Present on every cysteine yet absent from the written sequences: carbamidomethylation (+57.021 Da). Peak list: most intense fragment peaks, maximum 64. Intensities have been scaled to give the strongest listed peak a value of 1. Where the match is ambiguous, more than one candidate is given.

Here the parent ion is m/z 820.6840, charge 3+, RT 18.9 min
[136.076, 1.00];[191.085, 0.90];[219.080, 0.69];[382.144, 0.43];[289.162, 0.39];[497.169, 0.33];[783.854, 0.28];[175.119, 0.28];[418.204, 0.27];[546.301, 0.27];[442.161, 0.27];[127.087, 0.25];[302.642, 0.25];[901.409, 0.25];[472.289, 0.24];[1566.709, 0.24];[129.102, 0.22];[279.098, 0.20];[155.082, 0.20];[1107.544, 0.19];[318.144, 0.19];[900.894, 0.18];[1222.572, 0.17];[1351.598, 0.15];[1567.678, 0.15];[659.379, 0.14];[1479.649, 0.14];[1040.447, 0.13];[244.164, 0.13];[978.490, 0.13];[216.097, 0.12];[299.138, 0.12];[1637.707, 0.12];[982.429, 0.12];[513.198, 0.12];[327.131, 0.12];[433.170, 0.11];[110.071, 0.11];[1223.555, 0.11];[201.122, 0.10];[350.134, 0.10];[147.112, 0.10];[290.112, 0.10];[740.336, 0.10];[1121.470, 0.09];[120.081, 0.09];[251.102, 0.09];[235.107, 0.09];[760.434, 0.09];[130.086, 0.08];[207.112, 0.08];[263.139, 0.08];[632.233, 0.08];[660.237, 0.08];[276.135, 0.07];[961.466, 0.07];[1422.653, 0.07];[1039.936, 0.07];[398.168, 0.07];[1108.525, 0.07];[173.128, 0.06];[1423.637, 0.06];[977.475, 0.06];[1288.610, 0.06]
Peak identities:
* 136.076 = imm(Y)
* 155.082 = b_2-CH4SO
* 175.119 = y_1
* 191.085 = a_2
* 207.112 = internal AY-CO
* 216.097 = internal ASG
* 219.080 = b_2
* 235.107 = internal AY
* 251.102 = internal YD-CO
* 279.098 = internal YD
* 289.162 = y_2
* 299.138 = internal YY-CO
* 318.144 = b_3-CH4SO
* 327.131 = internal YY
* 350.134 = internal AYD
* 382.144 = b_3
* 398.168 = internal YYA
* 418.204 = y_3
* 433.170 = b_4-CH4SO
* 442.161 = internal YDY
* 497.169 = b_4
* 513.198 = internal AYDY
* 546.301 = y_4
* 659.379 = y_5
* 660.237 = b_5
* 740.336 = y_12++
* 760.434 = y_6
* 783.854 = y_13++
* 900.894 = y_15++
* 961.466 = y_7-NH3
* 978.490 = y_7
* 982.429 = y_16++
* 1039.936 = y_17++
* 1107.544 = y_8
* 1121.470 = y_18++
* 1222.572 = y_9
* 1351.598 = y_10
* 1422.653 = y_11
* 1479.649 = y_12
* 1566.709 = y_13
Call: M[Oxidation]AYDYYASGAEDEW[Dioxidation]TLKENR - highly likely, 90%
Mods: oxidation on M1 and dioxidation on W14
Theoretical neutral mass: 2459.0223 Da
Error: +3.2 ppm
Intensity explained: 75%
Cleavages seen: 17 of 19
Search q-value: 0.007
From protein: (S)-2-hydroxy-acid oxidase (LOC100842068, I1GMI4)
Residues: 21-40
Organism: Brachypodium distachyon
Neutral mass: 2459.030 Da
Residues whose order the peaks leave open: M1-A2, Y6-A7

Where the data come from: Source organism: Brachypodium distachyon. Sample conditions: material: leaf; health: healthy; extract: co-immunoprecipitation eluate, in-gel trypsin digest. Peptides were produced with trypsin as the protease. Acquisition: HCD on Q Exactive HF.